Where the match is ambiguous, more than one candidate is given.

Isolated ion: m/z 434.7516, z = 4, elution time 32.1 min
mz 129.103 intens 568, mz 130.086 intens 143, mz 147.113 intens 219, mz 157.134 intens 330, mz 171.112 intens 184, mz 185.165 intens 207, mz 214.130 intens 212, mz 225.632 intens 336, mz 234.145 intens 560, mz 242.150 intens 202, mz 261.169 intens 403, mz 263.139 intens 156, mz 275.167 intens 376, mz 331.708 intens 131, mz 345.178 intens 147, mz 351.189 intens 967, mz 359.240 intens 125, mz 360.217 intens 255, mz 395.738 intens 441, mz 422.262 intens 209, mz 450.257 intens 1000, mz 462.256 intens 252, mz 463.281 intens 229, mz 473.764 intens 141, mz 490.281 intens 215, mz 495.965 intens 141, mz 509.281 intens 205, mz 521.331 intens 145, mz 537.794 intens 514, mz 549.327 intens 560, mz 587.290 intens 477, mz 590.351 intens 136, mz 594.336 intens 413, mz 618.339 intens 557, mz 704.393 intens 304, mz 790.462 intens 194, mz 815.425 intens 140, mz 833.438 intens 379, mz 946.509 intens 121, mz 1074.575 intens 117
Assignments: 129.103 -> y(1)-H2O, 130.086 -> y(1)-NH3, 147.113 -> y(1), 171.112 -> internal LG, 214.130 -> b(2), 225.632 -> b(4) 2+, 234.145 -> y(2), 242.150 -> internal LGA, 275.167 -> b(5) 2+, 331.708 -> b(6) 2+, 345.178 -> y(3)-H2O, 351.189 -> b(3), 360.217 -> b(7) 2+, 395.738 -> b(8) 2+, 422.262 -> a(4), 450.257 -> b(4), 462.256 -> y(4), 473.764 -> y(8) 2+, 509.281 -> y(9) 2+, 521.331 -> a(5), 537.794 -> y(10) 2+, 549.327 -> b(5), 590.351 -> y(5), 594.336 -> y(11) 2+, 704.393 -> y(6), 790.462 -> b(8), 815.425 -> y(7)-H2O, 833.438 -> y(7), 1074.575 -> y(10)
Likeliest peptide: GRHVVLGAIENKVESK (99%)
Molecular formula: C75H130N24O23
Error: +1.9 ppm
Bonds covered: 13 of 15
From protein: N-alpha-acetyltransferase 10 (NAA10, P41227)
Location: 168-183
Order taken from the database: G1-R2, V13-E14

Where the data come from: The sample under study is from Homo sapiens. Conditions of this sample: extract: whole proteome; method: triplex SILAC (light/medium/heavy), basic reversed-phase fractionation, Q Exactive; silac mix: light DMSO, medium lenalidomide 1 uM, heavy lenalidomide 10 uM; fraction: 04. Digestion protease: trypsin. The technique used to fragment the peptides was HCD.